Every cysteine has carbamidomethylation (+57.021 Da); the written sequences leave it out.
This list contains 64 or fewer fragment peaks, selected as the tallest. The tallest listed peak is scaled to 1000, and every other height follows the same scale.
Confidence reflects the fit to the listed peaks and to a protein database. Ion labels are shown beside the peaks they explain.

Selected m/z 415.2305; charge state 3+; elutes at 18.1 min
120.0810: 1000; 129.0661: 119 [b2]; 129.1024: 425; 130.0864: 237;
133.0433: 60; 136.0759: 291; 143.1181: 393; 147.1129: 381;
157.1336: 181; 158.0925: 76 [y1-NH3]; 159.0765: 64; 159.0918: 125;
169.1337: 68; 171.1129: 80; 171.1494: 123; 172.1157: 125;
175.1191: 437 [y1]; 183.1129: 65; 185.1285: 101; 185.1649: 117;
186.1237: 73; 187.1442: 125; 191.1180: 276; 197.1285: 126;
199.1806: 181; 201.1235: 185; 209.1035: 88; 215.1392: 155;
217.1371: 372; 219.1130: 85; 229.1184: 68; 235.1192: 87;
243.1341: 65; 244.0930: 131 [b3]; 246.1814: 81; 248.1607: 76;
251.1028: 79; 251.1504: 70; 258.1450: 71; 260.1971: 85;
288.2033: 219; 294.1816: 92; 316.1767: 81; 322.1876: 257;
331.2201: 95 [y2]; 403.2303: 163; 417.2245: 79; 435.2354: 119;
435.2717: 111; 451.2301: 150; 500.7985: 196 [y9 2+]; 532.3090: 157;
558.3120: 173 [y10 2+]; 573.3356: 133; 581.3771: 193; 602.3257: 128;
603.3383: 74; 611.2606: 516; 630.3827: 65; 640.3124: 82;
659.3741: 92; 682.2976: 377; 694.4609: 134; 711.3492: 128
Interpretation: GADGAVLLTDRR
How sure: 0.90
PTMs: none | Elemental formula: C51H90N18O18 | Error: +1.3 ppm | Share of listed intensity explained: 11% | Bond coverage: 4 of 11 | Measured neutral mass: 1242.670 Da

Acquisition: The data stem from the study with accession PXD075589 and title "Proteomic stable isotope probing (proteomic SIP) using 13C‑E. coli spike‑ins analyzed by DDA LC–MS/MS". Conditions of this sample: organism: mouse gut microbiome with Escherichia coli spike-in; material: feces peptides spiked with E. coli peptides; treatment: 13C-labeled E. coli peptide spike-in; dose: 2 atom% 13C. Protease used: trypsin. Which instrument and fragmentation? Orbitrap Fusion and HCD.